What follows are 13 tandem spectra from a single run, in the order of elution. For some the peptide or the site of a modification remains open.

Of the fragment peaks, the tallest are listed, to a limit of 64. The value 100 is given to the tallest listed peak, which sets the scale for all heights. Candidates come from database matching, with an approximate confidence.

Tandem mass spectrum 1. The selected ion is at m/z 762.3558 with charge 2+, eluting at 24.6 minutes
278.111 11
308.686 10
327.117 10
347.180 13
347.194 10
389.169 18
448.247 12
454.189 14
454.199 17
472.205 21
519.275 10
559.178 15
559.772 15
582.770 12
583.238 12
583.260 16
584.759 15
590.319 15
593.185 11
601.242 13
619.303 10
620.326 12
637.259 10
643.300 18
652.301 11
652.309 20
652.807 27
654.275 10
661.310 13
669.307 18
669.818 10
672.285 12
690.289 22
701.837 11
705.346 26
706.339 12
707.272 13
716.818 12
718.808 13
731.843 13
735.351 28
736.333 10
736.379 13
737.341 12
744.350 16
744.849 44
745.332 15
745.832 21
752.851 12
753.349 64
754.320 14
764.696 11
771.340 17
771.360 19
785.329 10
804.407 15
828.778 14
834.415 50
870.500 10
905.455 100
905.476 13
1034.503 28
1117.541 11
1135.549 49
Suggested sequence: GETTTEAVDTATAEK
Reliability: 0.75
Next best: something unlisted, 0.25
Ions assigned:
278.111 11 ?
308.686 10 ?
327.117 10 ?
347.180 13 ?
347.194 10 y_3
389.169 18 b_4
448.247 12 y_4
454.189 14 ?
454.199 17 ?
472.205 21 b_5-H2O
519.275 10 y_5
559.178 15 ?
559.772 15 y_11-NH3++
582.770 12 ?
583.238 12 ?
583.260 16 ?
584.759 15 ?
590.319 15 ?
593.185 11 ?
601.242 13 b_6-H2O
619.303 10 ?
620.326 12 y_6
637.259 10 ?
643.300 18 ?
652.301 11 ?
652.309 20 ?
652.807 27 ?
654.275 10 ?
661.310 13 ?
669.307 18 ?
669.818 10 ?
672.285 12 b_7-H2O
690.289 22 b_7
701.837 11 ?
705.346 26 ?
706.339 12 ?
707.272 13 ?
716.818 12 ?
718.808 13 ?
731.843 13 ?
735.351 28 y_7
736.333 10 ?
736.379 13 ?
737.341 12 ?
744.350 16 ?
744.849 44 ?
745.332 15 ?
745.832 21 ?
752.851 12 ?
753.349 64 p-H2O++
754.320 14 ?
764.696 11 ?
771.340 17 ?
771.360 19 b_8-H2O
785.329 10 ?
804.407 15 ?
828.778 14 ?
834.415 50 y_8
870.500 10 ?
905.455 100 y_9
905.476 13 ?
1034.503 28 y_10
1117.541 11 y_11-H2O
1135.549 49 y_11

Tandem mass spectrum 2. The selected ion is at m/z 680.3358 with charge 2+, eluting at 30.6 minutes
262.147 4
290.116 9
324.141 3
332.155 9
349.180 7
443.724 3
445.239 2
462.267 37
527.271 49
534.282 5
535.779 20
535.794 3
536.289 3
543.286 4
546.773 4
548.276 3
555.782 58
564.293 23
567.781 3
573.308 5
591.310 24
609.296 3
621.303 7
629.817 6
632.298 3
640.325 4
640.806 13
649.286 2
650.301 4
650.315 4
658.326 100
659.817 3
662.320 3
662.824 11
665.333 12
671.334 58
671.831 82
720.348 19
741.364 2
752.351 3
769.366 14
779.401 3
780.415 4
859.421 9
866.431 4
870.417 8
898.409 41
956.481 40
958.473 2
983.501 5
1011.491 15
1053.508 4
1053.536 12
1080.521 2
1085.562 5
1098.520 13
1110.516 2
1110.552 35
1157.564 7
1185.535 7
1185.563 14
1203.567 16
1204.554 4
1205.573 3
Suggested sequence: TMGPPREELSSR
Reliability: 0.99
Mass error: -3.1 ppm; Bonds covered: 9 of 11; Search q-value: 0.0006
Ions assigned:
262.147 4 y_2
290.116 9 b_3
324.141 3 ?
332.155 9 y_3-NH3
349.180 7 y_3
443.724 3 ?
445.239 2 y_4-NH3
462.267 37 y_4
527.271 49 y_9-NH3++
534.282 5 ?
535.779 20 y_9++
535.794 3 ?
536.289 3 ?
543.286 4 ?
546.773 4 ?
548.276 3 ?
555.782 58 y_10-NH3++
564.293 23 y_10++
567.781 3 ?
573.308 5 y_5-H2O
591.310 24 y_5
609.296 3 internal PPREE
621.303 7 y_11-NH3++
629.817 6 y_11++
632.298 3 ?
640.325 4 b_6
640.806 13 ?
649.286 2 ?
650.301 4 ?
650.315 4 ?
658.326 100 ?
659.817 3 ?
662.320 3 ?
662.824 11 ?
665.333 12 ?
671.334 58 p-H2O++
671.831 82 p-NH3++
720.348 19 y_6
741.364 2 ?
752.351 3 b_7-NH3
769.366 14 b_7
779.401 3 ?
780.415 4 ?
859.421 9 y_7-NH3
866.431 4 ?
870.417 8 a_8
898.409 41 b_8
956.481 40 y_8-NH3
958.473 2 ?
983.501 5 a_9
1011.491 15 b_9
1053.508 4 ?
1053.536 12 y_9-NH3
1080.521 2 b_10-H2O
1085.562 5 ?
1098.520 13 b_10
1110.516 2 ?
1110.552 35 y_10-NH3
1157.564 7 a_11
1185.535 7 ?
1185.563 14 b_11
1203.567 16 ?
1204.554 4 ?
1205.573 3 ?

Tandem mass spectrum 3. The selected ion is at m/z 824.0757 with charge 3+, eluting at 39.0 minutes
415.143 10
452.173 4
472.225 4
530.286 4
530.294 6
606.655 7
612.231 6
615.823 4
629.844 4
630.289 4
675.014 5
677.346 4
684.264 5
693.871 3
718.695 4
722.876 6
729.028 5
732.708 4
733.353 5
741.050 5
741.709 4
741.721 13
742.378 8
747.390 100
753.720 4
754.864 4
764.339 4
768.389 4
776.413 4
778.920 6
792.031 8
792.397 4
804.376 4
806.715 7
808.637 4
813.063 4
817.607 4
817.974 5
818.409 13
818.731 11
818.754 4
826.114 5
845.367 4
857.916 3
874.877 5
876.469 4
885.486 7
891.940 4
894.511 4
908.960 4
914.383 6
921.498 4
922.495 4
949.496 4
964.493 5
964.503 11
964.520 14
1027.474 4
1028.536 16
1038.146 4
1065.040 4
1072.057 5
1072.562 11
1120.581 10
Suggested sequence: not identified

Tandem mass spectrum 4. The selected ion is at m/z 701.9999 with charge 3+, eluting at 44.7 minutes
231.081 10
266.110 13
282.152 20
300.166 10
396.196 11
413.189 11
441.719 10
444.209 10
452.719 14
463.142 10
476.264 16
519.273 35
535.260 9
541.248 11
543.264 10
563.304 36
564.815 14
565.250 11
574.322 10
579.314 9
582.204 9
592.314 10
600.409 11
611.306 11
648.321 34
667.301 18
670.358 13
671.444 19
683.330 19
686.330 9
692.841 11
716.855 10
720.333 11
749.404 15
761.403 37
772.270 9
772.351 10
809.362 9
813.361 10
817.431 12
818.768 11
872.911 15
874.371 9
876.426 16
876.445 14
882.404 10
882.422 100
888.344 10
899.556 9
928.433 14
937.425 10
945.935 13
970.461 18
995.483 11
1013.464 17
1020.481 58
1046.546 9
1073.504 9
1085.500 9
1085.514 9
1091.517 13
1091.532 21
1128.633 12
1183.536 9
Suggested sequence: (carb)-GLQFGHAGAMAGSDLETAEAK
Reliability: 0.35
Next best: something unlisted, 0.65
Ions assigned:
231.081 10 ?
266.110 13 ?
282.152 20 ?
300.166 10 ?
396.196 11 ?
413.189 11 ?
441.719 10 b_9++
444.209 10 ?
452.719 14 ?
463.142 10 ?
476.264 16 ?
519.273 35 y_5
535.260 9 ?
541.248 11 ?
543.264 10 ?
563.304 36 ?
564.815 14 ?
565.250 11 ?
574.322 10 ?
579.314 9 ?
582.204 9 ?
592.314 10 ?
600.409 11 ?
611.306 11 ?
648.321 34 y_6
667.301 18 y_14-NH3++
670.358 13 ?
671.444 19 ?
683.330 19 b_6
686.330 9 ?
692.841 11 ?
716.855 10 ?
720.333 11 b_15-NH3++
749.404 15 ?
761.403 37 y_7
772.270 9 ?
772.351 10 ?
809.362 9 ?
813.361 10 ?
817.431 12 ?
818.768 11 ?
872.911 15 y_18-H2O++
874.371 9 ?
876.426 16 y_8
876.445 14 ?
882.404 10 ?
882.422 100 b_9
888.344 10 ?
899.556 9 ?
928.433 14 ?
937.425 10 y_19-NH3++
945.935 13 y_19++
970.461 18 ?
995.483 11 ?
1013.464 17 b_10
1020.481 58 y_10
1046.546 9 ?
1073.504 9 y_11-H2O
1085.500 9 ?
1085.514 9 ?
1091.517 13 y_11
1091.532 21 ?
1128.633 12 ?
1183.536 9 ?

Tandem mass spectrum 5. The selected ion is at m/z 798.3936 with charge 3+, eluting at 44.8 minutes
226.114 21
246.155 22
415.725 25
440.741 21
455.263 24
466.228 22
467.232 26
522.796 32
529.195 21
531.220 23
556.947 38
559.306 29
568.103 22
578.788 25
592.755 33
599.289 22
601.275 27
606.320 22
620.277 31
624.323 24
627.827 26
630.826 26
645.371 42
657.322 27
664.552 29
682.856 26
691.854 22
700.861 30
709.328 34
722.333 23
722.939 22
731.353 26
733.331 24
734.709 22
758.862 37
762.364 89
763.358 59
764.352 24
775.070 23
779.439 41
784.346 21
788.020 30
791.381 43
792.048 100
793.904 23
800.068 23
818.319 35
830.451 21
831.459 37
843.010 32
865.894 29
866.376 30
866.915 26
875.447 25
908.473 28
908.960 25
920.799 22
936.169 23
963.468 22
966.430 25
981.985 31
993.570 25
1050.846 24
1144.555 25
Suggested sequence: RFVLEANIDDNGDGIDDNTGLK isolated at M+2
Reliability: 0.50
Next best: RFVLEANIDDN(deam)GDGIDDNTGLK isolated at M+1, 0.10; something unlisted, 0.40
Ions assigned, assuming the first:
226.114 21 ?
246.155 22 ?
415.725 25 b_7++
440.741 21 ?
455.263 24 ?
466.228 22 ?
467.232 26 ?
522.796 32 ?
529.195 21 ?
531.220 23 ?
556.947 38 ?
559.306 29 ?
568.103 22 ?
578.788 25 b_10-NH3++
592.755 33 ?
599.289 22 ?
601.275 27 y_12-NH3++
606.320 22 ?
620.277 31 ?
624.323 24 ?
627.827 26 ?
630.826 26 ?
645.371 42 b_5
657.322 27 ?
664.552 29 ?
682.856 26 ?
691.854 22 ?
700.861 30 ?
709.328 34 ?
722.333 23 ?
722.939 22 ?
731.353 26 ?
733.331 24 ?
734.709 22 ?
758.862 37 b_14++
762.364 89 y_7
763.358 59 ?
764.352 24 ?
775.070 23 ?
779.439 41 ?
784.346 21 ?
788.020 30 ?
791.381 43 ?
792.048 100 p-NH3+++
793.904 23 ?
800.068 23 ?
818.319 35 ?
830.451 21 b_7
831.459 37 b_7 13C
843.010 32 ?
865.894 29 ?
866.376 30 ?
866.915 26 ?
875.447 25 y_8
908.473 28 ?
908.960 25 ?
920.799 22 ?
936.169 23 ?
963.468 22 ?
966.430 25 ?
981.985 31 ?
993.570 25 ?
1050.846 24 ?
1144.555 25 ?

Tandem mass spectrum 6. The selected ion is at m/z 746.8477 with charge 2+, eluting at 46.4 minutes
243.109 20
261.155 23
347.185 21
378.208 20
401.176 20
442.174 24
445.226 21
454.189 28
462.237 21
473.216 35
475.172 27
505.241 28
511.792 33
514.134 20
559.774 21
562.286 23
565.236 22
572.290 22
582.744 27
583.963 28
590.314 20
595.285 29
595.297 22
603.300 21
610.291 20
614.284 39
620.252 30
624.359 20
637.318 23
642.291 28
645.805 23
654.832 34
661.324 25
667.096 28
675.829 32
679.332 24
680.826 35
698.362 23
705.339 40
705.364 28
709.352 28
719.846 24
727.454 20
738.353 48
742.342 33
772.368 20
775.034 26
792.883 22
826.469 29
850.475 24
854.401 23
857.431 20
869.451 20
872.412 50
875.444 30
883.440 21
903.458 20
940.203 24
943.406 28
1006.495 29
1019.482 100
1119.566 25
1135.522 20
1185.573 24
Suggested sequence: GGQMVFYFNATEK isolated at M+1
Reliability: 0.99
Bonds covered: 6 of 12; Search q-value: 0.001
Ions assigned:
243.109 20 b_3
261.155 23 ?
347.185 21 ?
378.208 20 ?
401.176 20 ?
442.174 24 ?
445.226 21 ?
454.189 28 ?
462.237 21 ?
473.216 35 b_5
475.172 27 ?
505.241 28 ?
511.792 33 ?
514.134 20 ?
559.774 21 y_9++
562.286 23 y_5
565.236 22 ?
572.290 22 ?
582.744 27 ?
583.963 28 ?
590.314 20 ?
595.285 29 ?
595.297 22 ?
603.300 21 ?
610.291 20 ?
614.284 39 ?
620.252 30 ?
624.359 20 ?
637.318 23 ?
642.291 28 ?
645.805 23 ?
654.832 34 ?
661.324 25 ?
667.096 28 ?
675.829 32 ?
679.332 24 ?
680.826 35 ?
698.362 23 ?
705.339 40 ?
705.364 28 ?
709.352 28 y_6
719.846 24 ?
727.454 20 ?
738.353 48 ?
742.342 33 ?
772.368 20 ?
775.034 26 ?
792.883 22 ?
826.469 29 ?
850.475 24 ?
854.401 23 y_7-H2O
857.431 20 ?
869.451 20 ?
872.412 50 y_7
875.444 30 ?
883.440 21 ?
903.458 20 ?
940.203 24 ?
943.406 28 ?
1006.495 29 ?
1019.482 100 y_8
1119.566 25 ?
1135.522 20 ?
1185.573 24 ?

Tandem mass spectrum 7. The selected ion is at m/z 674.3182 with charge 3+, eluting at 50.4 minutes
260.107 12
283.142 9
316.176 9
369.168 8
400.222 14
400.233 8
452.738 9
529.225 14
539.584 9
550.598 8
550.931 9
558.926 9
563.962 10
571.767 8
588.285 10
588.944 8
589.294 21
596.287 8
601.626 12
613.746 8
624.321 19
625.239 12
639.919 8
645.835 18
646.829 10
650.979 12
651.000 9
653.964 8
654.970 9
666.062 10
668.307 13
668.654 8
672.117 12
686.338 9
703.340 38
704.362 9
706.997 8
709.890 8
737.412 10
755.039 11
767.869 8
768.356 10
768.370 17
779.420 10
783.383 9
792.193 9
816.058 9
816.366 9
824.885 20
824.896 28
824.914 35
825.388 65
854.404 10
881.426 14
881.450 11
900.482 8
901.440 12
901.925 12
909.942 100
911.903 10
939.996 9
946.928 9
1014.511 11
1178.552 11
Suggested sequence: AMGINEDIYNYLSHPQR
Reliability: 0.99
Mass error: -7.2 ppm; Bonds covered: 12 of 16; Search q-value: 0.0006
Ions assigned:
260.107 12 b_3
283.142 9 ?
316.176 9 ?
369.168 8 ?
400.222 14 ?
400.233 8 y_3
452.738 9 ?
529.225 14 ?
539.584 9 ?
550.598 8 ?
550.931 9 ?
558.926 9 ?
563.962 10 ?
571.767 8 ?
588.285 10 ?
588.944 8 ?
589.294 21 y_9++
596.287 8 ?
601.626 12 ?
613.746 8 ?
624.321 19 y_5
625.239 12 ?
639.919 8 ?
645.835 18 y_10++
646.829 10 ?
650.979 12 ?
651.000 9 ?
653.964 8 ?
654.970 9 ?
666.062 10 ?
668.307 13 p-H2O+++
668.654 8 p-NH3+++
672.117 12 ?
686.338 9 ?
703.340 38 y_11++
704.362 9 ?
706.997 8 ?
709.890 8 ?
737.412 10 y_6
755.039 11 ?
767.869 8 y_12++
768.356 10 ?
768.370 17 ?
779.420 10 ?
783.383 9 ?
792.193 9 ?
816.058 9 ?
816.366 9 y_13-NH3++
824.885 20 y_13++
824.896 28 ?
824.914 35 ?
825.388 65 ?
854.404 10 ?
881.426 14 y_14++
881.450 11 ?
900.482 8 y_7
901.440 12 y_15-NH3++
901.925 12 ?
909.942 100 y_15++
911.903 10 ?
939.996 9 ?
946.928 9 ?
1014.511 11 y_8
1178.552 11 ?

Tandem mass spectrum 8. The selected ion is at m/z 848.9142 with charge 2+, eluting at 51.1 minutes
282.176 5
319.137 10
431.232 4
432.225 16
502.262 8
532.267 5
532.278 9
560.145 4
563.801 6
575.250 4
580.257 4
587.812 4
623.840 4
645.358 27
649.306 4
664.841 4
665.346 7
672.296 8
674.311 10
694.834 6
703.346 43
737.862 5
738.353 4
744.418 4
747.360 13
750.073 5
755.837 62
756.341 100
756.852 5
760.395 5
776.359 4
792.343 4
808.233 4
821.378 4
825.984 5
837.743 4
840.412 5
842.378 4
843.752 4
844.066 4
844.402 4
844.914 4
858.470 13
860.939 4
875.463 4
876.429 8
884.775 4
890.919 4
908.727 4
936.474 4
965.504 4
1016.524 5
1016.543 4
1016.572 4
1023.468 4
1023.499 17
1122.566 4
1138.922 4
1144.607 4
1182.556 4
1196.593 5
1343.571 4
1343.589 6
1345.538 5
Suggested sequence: GFSPADVFVQW(diox)QQR
Reliability: 0.40
Next best: something unlisted, 0.60
Ions assigned:
282.176 5 ?
319.137 10 ?
431.232 4 y_3
432.225 16 ?
502.262 8 ?
532.267 5 ?
532.278 9 ?
560.145 4 ?
563.801 6 ?
575.250 4 b_6
580.257 4 ?
587.812 4 ?
623.840 4 ?
645.358 27 ?
649.306 4 y_4
664.841 4 ?
665.346 7 ?
672.296 8 ?
674.311 10 b_7
694.834 6 y_11-NH3++
703.346 43 y_11++
737.862 5 y_12-H2O++
738.353 4 y_12-NH3++
744.418 4 ?
747.360 13 ?
750.073 5 ?
755.837 62 ?
756.341 100 ?
756.852 5 ?
760.395 5 ?
776.359 4 ?
792.343 4 ?
808.233 4 ?
821.378 4 b_8
825.984 5 ?
837.743 4 ?
840.412 5 ?
842.378 4 ?
843.752 4 ?
844.066 4 ?
844.402 4 ?
844.914 4 ?
858.470 13 ?
860.939 4 ?
875.463 4 ?
876.429 8 y_6
884.775 4 ?
890.919 4 ?
908.727 4 ?
936.474 4 ?
965.504 4 ?
1016.524 5 ?
1016.543 4 ?
1016.572 4 ?
1023.468 4 ?
1023.499 17 y_7
1122.566 4 y_8
1138.922 4 ?
1144.607 4 ?
1182.556 4 ?
1196.593 5 ?
1343.571 4 ?
1343.589 6 ?
1345.538 5 ?

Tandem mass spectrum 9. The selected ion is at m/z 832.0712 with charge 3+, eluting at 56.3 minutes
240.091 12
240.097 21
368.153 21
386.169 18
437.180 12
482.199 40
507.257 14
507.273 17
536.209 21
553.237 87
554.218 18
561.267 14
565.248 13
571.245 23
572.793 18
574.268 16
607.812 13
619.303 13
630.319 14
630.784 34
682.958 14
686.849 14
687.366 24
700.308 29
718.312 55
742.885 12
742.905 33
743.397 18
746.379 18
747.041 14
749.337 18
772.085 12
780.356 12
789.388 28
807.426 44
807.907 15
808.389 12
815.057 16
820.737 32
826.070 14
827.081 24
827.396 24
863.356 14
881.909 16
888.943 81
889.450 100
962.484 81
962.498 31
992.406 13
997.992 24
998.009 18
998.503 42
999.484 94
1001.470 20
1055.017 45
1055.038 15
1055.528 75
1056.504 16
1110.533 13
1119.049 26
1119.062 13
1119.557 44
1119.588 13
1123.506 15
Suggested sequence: no peptide assigned

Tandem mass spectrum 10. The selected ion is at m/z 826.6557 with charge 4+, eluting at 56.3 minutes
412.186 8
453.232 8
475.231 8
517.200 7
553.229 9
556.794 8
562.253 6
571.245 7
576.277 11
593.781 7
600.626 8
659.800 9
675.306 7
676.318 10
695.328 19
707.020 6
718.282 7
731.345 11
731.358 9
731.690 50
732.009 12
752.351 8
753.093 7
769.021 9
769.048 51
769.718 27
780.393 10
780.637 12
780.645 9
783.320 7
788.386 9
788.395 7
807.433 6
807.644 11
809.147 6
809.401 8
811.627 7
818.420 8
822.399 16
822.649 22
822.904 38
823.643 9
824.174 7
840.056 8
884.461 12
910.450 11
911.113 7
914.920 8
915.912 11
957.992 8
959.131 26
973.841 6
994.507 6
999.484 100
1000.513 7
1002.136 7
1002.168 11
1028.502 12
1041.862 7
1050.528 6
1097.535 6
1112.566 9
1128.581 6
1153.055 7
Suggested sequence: ADNKFNKEQQ(deam)NAFYEILHLPNLNEEQR
Reliability: 0.30
Next best: ADNKFNKEQ(deam)QNAFYEILHLPNLNEEQR, 0.25; ADNKFN(deam)KEQQNAFYEILHLPNLNEEQR, 0.15; ADNKFNKEQQN(deam)AFYEILHLPNLNEEQR, 0.10; something unlisted, 0.20
Ions assigned, assuming the first:
412.186 8 b_4-NH3
453.232 8 ?
475.231 8 ?
517.200 7 ?
553.229 9 ?
556.794 8 y_9++
562.253 6 ?
571.245 7 ?
576.277 11 b_5
593.781 7 b_10-H2O++
600.626 8 ?
659.800 9 b_11++
675.306 7 y_5
676.318 10 ?
695.328 19 b_12++
707.020 6 ?
718.282 7 ?
731.345 11 ?
731.358 9 b_18+++
731.690 50 ?
732.009 12 ?
752.351 8 ?
753.093 7 ?
769.021 9 ?
769.048 51 b_19+++
769.718 27 ?
780.393 10 ?
780.637 12 ?
780.645 9 ?
783.320 7 ?
788.386 9 y_6
788.395 7 ?
807.433 6 ?
807.644 11 ?
809.147 6 ?
809.401 8 ?
811.627 7 ?
818.420 8 b_7
822.399 16 p-NH3++++
822.649 22 p-NH3++++ 13C
822.904 38 p-NH3++++ 13C2
823.643 9 ?
824.174 7 ?
840.056 8 ?
884.461 12 y_14++
910.450 11 ?
911.113 7 ?
914.920 8 b_15++
915.912 11 ?
957.992 8 y_15++
959.131 26 y_23+++
973.841 6 ?
994.507 6 ?
999.484 100 y_8
1000.513 7 ?
1002.136 7 ?
1002.168 11 ?
1028.502 12 ?
1041.862 7 ?
1050.528 6 y_17++
1097.535 6 ?
1112.566 9 y_9
1128.581 6 ?
1153.055 7 b_19++

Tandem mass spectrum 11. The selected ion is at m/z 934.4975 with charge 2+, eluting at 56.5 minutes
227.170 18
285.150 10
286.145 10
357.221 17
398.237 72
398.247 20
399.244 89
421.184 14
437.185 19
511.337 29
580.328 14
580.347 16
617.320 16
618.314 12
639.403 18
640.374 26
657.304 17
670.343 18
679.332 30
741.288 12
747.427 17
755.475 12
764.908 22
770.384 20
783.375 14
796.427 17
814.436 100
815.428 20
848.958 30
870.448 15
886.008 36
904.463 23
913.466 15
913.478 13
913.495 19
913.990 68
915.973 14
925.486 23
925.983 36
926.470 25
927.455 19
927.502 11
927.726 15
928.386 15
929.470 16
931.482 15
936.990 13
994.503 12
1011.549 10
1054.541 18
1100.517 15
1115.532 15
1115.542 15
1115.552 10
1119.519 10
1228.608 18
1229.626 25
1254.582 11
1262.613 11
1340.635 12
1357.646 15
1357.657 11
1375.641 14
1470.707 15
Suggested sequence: (carb)-QLLIELGEDPDREGLK
Reliability: 0.40
Next best: something unlisted, 0.60
Ions assigned:
227.170 18 ?
285.150 10 ?
286.145 10 ?
357.221 17 ?
398.237 72 b_3
398.247 20 ?
399.244 89 ?
421.184 14 ?
437.185 19 ?
511.337 29 ?
580.328 14 ?
580.347 16 ?
617.320 16 ?
618.314 12 ?
639.403 18 ?
640.374 26 b_5
657.304 17 ?
670.343 18 ?
679.332 30 y_12++
741.288 12 ?
747.427 17 ?
755.475 12 ?
764.908 22 ?
770.384 20 ?
783.375 14 ?
796.427 17 y_7-H2O
814.436 100 y_7
815.428 20 ?
848.958 30 y_15++
870.448 15 ?
886.008 36 ?
904.463 23 ?
913.466 15 ?
913.478 13 ?
913.495 19 ?
913.990 68 ?
915.973 14 ?
925.486 23 p-H2O++
925.983 36 p-NH3++
926.470 25 ?
927.455 19 ?
927.502 11 ?
927.726 15 ?
928.386 15 ?
929.470 16 y_8
931.482 15 ?
936.990 13 ?
994.503 12 ?
1011.549 10 ?
1054.541 18 b_9
1100.517 15 ?
1115.532 15 y_10
1115.542 15 ?
1115.552 10 ?
1119.519 10 ?
1228.608 18 y_11
1229.626 25 ?
1254.582 11 ?
1262.613 11 ?
1340.635 12 y_12-NH3
1357.646 15 ?
1357.657 11 y_12
1375.641 14 ?
1470.707 15 ?

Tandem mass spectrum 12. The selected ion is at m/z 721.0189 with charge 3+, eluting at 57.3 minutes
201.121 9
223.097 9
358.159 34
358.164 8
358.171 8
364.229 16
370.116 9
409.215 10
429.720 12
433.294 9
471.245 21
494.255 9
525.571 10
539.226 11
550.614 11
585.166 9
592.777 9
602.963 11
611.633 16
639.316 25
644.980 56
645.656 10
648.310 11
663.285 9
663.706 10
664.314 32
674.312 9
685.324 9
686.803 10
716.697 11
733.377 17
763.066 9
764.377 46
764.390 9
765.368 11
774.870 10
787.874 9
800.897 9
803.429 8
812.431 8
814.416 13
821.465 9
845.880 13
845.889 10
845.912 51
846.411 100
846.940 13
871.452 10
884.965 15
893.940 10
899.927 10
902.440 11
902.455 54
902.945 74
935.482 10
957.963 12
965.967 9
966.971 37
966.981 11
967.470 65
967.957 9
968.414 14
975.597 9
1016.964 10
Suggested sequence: DIELYSLCEHHM(ox)LPFIGK
Reliability: 0.80
Next best: DIELYSLCEHHMLP(ox)FIGK, 0.05; something unlisted, 0.15
Ions assigned, assuming the first:
201.121 9 a_2
223.097 9 ?
358.159 34 b_3
358.164 8 ?
358.171 8 ?
364.229 16 ?
370.116 9 internal CEH
409.215 10 ?
429.720 12 ?
433.294 9 ?
471.245 21 b_4
494.255 9 ?
525.571 10 ?
539.226 11 ?
550.614 11 ?
585.166 9 ?
592.777 9 ?
602.963 11 ?
611.633 16 ?
639.316 25 ?
644.980 56 y_16+++
645.656 10 ?
648.310 11 ?
663.285 9 ?
663.706 10 ?
664.314 32 y_11++
674.312 9 ?
685.324 9 ?
686.803 10 ?
716.697 11 ?
733.377 17 ?
763.066 9 ?
764.377 46 y_13++
764.390 9 ?
765.368 11 ?
774.870 10 ?
787.874 9 ?
800.897 9 ?
803.429 8 ?
812.431 8 ?
814.416 13 ?
821.465 9 y_7
845.880 13 ?
845.889 10 ?
845.912 51 y_14++
846.411 100 y_14++ 13C
846.940 13 ?
871.452 10 ?
884.965 15 ?
893.940 10 y_15-NH3++
899.927 10 ?
902.440 11 ?
902.455 54 y_15++
902.945 74 ?
935.482 10 ?
957.963 12 y_16-H2O++
965.967 9 ?
966.971 37 y_16++
966.981 11 ?
967.470 65 y_16++ 13C
967.957 9 ?
968.414 14 ?
975.597 9 ?
1016.964 10 ?

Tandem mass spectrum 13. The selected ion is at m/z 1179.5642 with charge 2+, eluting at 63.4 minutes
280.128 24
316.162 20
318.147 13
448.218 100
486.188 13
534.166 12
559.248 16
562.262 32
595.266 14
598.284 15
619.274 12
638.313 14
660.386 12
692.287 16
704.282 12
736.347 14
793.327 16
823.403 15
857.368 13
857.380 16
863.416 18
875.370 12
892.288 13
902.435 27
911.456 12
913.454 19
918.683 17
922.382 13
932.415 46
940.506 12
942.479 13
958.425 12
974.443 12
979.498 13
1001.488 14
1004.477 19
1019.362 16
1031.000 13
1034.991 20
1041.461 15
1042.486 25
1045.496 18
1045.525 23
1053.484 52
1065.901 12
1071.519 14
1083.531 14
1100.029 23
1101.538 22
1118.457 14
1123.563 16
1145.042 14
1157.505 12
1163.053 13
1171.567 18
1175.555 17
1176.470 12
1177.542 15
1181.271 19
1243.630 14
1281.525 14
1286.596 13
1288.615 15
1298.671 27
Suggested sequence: ATYATSDFTLLELNNAANPAFN
Reliability: 0.90
Mass error: -1.6 ppm; Bonds covered: 9 of 21; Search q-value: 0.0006
Ions assigned:
280.128 24 y_2
316.162 20 internal PAF
318.147 13 b_3-H2O
448.218 100 y_4
486.188 13 ?
534.166 12 ?
559.248 16 ?
562.262 32 y_5
595.266 14 b_6
598.284 15 ?
619.274 12 ?
638.313 14 ?
660.386 12 ?
692.287 16 b_7-H2O
704.282 12 ?
736.347 14 ?
793.327 16 ?
823.403 15 ?
857.368 13 b_8
857.380 16 ?
863.416 18 ?
875.370 12 ?
892.288 13 ?
902.435 27 ?
911.456 12 ?
913.454 19 ?
918.683 17 ?
922.382 13 ?
932.415 46 y_9
940.506 12 ?
942.479 13 ?
958.425 12 b_9
974.443 12 ?
979.498 13 ?
1001.488 14 ?
1004.477 19 ?
1019.362 16 ?
1031.000 13 ?
1034.991 20 ?
1041.461 15 ?
1042.486 25 ?
1045.496 18 y_10
1045.525 23 ?
1053.484 52 b_10-H2O
1065.901 12 ?
1071.519 14 b_10
1083.531 14 ?
1100.029 23 ?
1101.538 22 ?
1118.457 14 ?
1123.563 16 ?
1145.042 14 ?
1157.505 12 y_11-NH3
1163.053 13 ?
1171.567 18 ?
1175.555 17 ?
1176.470 12 ?
1177.542 15 ?
1181.271 19 ?
1243.630 14 ?
1281.525 14 ?
1286.596 13 ?
1288.615 15 ?
1298.671 27 ?

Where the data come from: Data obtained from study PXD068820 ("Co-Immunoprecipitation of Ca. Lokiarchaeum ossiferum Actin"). Sampled organism(s): Candidatus Lokiarchaeum ossiferum. The study asks which proteins interact with the archaeal actin homologue (Lokiactin) in the Asgard archaeon Candidatus Lokiarchaeum ossiferum, as part of work on actin-dependent protrusion dynamics and crawling motility. Formaldehyde-crosslinked enrichment cultures were lysed, and Lokiactin complexes were immunoprecipitated with an anti-Lokiactin antibody, with IgG beads as the negative control, in replicate pull-downs. The peptides come from proteins digested with trypsin. The instrument in this experiment was timsTOF HT.